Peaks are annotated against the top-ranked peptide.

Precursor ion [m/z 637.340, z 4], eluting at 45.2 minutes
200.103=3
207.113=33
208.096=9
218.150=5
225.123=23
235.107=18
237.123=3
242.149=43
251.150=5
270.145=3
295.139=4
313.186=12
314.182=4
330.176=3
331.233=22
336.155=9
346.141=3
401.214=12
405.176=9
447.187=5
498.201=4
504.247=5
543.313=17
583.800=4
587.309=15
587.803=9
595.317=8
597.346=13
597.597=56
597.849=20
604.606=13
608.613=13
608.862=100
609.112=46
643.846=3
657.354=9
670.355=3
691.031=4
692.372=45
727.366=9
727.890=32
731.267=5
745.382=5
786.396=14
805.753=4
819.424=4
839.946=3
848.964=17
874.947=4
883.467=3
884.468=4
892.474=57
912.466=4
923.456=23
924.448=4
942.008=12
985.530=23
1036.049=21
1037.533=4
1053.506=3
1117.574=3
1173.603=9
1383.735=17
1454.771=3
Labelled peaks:
- y15++, 892.474
- y12++, 692.372
- b2, 242.149
- int AY-CO, 207.113
- y13++, 727.890
- y17++, 985.530
- b2-NH3, 225.123
- y8, 923.456
- y3, 331.233
- y18++, 1036.049
- int AY, 235.107
- y14++, 848.964
- y12, 1383.735
- y5, 543.313
- y10++, 587.309
- y7, 786.396
- y16++, 942.008
- int SK[GG]A, 401.214
- b3, 313.186
- y10, 1173.603
- y6, 657.354
- int AYT, 336.155
- y15+++, 595.317
- y2, 218.150
- int LH, 251.150
- y19+++, 745.382
- y18+++, 691.031
- int K[GG]A, 314.182
- y14-H2O++, 839.946
- y11++, 643.846
- y15-H2O++, 883.467
- int QA, 200.103
- y19++, 1117.574
- y13, 1454.771
- int SK[GG], 330.176
Proposed peptide: LQAYTSVSK[GG]APLHLHENPDLAK (prob. 0.99)
Elemental formula: C113H180N32O35 | Calculated mass: 2545.3289 Da | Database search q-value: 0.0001 | Protein match: Nck-associated protein 1-like (Nckap1l, Q8K1X4) | Organism: Mus musculus | Measured neutral mass: 2545.331 Da | Order taken from the database: L1-Q2, H13-L14, P18-D19, A21-K22

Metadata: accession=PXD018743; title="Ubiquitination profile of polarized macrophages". The sample derives from Mus musculus. Conditions of this sample: material: macrophages; treatment: lipopolysaccharide; extract: K-ε-GG ubiquitin remnant peptide enrichment. The sample was digested using trypsin. Mass spectrometer Q Exactive, fragmentation HCD.